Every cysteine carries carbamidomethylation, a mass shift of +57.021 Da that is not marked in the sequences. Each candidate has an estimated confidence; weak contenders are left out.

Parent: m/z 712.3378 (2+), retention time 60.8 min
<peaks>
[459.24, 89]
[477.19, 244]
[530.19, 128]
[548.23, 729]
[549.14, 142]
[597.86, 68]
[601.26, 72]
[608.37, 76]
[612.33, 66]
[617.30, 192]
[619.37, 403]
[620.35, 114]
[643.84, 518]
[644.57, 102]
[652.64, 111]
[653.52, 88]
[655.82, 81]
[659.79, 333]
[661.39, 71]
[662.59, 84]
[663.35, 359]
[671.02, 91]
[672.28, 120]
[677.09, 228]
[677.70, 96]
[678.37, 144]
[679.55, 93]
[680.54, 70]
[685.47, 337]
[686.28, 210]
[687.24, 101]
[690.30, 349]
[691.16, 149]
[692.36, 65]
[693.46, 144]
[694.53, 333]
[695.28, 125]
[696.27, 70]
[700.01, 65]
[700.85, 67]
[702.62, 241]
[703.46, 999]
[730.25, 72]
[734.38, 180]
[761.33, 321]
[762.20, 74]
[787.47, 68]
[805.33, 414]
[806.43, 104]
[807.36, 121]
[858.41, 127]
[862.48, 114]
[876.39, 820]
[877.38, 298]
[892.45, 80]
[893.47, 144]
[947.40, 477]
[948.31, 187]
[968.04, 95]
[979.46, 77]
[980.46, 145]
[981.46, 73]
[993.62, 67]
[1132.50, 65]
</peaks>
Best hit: FTAEDVAAAAGGATAT
Reliability: 90%
Alternative assignments: nothing close
Modifications: none
Calculated monoisotopic mass: 1422.6627 Da
Precursor error: -1.2 ppm
Matched intensity: 56%
Cleavages seen: 6 of 15
Observed mass: 1422.661 Da
Cleavage: one end was not made by the enzyme
Residues whose order the peaks leave open: F1-V6, G11-A13, T14-T16
Assigned peaks: 477.19: y6 | 548.23: y7 | 619.37: y8 | 690.30: y9 | 761.33: y10 | 663.35: b6 | 734.38: b7 | 805.33: b8 | 876.39: b9 | 947.40: b10 | 1132.50: b13 | 530.19: y7-18 | 601.26: y8-18 | 672.28: y9-18 | 858.41: b9-18 | 703.46: parent-18^2 | 549.14: y7 iso1 | 620.35: y8 iso1 | 691.16: y9 iso1 | 762.20: y10 iso1 | 806.43: b8 iso1 | 877.38: b9 iso1 | 948.31: b10 iso1

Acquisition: The proteins were cleaved with trypsin. Fragmentation = CID. Low-resolution MS/MS; allow 0.5 m/z on fragment masses.